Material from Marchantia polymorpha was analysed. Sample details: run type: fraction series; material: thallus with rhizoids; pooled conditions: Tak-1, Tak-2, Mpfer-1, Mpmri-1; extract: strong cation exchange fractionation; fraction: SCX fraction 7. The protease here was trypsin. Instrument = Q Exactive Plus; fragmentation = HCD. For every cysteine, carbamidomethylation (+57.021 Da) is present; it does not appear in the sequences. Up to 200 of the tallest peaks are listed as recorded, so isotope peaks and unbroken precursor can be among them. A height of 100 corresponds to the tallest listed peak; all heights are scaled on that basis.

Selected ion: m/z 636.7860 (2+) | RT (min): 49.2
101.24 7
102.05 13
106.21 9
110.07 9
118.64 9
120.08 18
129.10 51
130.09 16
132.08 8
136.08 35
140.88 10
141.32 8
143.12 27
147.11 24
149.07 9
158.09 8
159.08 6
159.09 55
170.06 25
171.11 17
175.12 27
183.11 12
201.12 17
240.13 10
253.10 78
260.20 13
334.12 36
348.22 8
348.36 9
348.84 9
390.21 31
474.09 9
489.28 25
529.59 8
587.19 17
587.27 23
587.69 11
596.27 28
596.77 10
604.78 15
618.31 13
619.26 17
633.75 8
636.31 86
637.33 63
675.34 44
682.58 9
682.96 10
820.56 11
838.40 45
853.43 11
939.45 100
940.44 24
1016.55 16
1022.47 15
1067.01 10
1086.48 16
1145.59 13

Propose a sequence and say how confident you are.
1. WM[+15.9949]TYGEVGASR, confident

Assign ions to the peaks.
102.05 -> imm E, 136.08 -> imm Y, 158.09 -> y1-NH3, 159.09 -> imm W, 175.12 -> y1, 334.12 -> b2, 390.21 -> y4, 489.28 -> y5, 618.31 -> y6, 675.34 -> y7, 838.40 -> y8, 939.45 -> y9, 1086.48 -> y10

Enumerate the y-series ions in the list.
y1, y4, y5, y6, y7, y8, y9 and y10.

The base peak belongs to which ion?
m/z 939.45, ion y9, the last 9 residues (TYGEVGASR), charge 1+.

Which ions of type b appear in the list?
b2.

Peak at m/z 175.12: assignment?
Peak at m/z 175.12, assigned y1: the last residue (R), charge 1+.